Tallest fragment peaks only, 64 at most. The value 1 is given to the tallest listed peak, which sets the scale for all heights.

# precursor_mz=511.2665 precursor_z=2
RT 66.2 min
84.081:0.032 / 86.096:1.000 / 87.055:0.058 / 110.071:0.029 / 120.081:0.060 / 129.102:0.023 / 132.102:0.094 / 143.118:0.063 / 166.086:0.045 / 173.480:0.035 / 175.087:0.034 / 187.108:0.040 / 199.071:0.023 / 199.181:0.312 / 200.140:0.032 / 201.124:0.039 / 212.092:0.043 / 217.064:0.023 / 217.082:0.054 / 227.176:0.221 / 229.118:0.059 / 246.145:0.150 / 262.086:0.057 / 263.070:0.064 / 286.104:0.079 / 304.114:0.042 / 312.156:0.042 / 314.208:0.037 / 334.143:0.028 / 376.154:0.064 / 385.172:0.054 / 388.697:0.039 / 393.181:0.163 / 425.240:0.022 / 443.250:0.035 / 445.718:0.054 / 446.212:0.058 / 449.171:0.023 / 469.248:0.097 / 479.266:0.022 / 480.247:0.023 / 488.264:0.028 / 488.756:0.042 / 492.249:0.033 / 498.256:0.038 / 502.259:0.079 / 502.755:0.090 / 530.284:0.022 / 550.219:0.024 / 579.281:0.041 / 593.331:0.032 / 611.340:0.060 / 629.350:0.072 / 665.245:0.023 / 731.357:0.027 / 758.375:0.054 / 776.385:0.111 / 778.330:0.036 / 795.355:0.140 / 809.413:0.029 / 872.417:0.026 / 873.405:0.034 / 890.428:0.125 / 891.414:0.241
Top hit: ILSESVM(ox)NL (firm)
Modified residues: oxidation on M7
Mass error: +2.2 ppm
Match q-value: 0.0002
Protein: Mediator of RNA polymerase II transcription subunit 13 (MED13, Q9UHV7)
Protein positions: 1076-1084
Measured neutral mass: 1020.518 Da
What each peak is: imm L/I 86.10; imm N 87.06; y1 132.10; int(SV) 187.11; int(SE-H2O) 199.07; a2 199.18; int(LS) 201.12; int(SE) 217.08; b2 227.18; y2-NH3 229.12; y2 246.15; int(M(ox)N) 262.09; int(SES-H2O) 286.10; int(SES) 304.11; b3 314.21; int(SVM(ox)) 334.14; y3-NH3 376.15; y3 393.18; b4-H2O 425.24; b4 443.25; p-CH4SO 2+ 479.27; y4 492.25; p-H2O 2+ 502.26; p-NH3 2+ 502.76; b5 530.28; y5 579.28; b6-H2O 611.34; b6 629.35; y7-CH4SO 731.36; b7-H2O 758.38; b7 776.39; y7-NH3 778.33; y7 795.36; b8-H2O 872.42; b8-NH3 873.41; b8 890.43; y8-NH3 891.41

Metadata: Sampled organism(s): Homo sapiens. The sample: run type: fraction series; strain: SK-N-MC expressing HLA-A*02:01; material: cells; health: Ewing sarcoma; treatment: interferon gamma; dose: 100 IU/mL; time: 24 h; extract: HLA class I peptides (bb7.2 immunoprecipitation); fraction: 4. These are peptides measured without any protease digest. The instrument was Orbitrap Fusion, and the fragmentation method was HCD.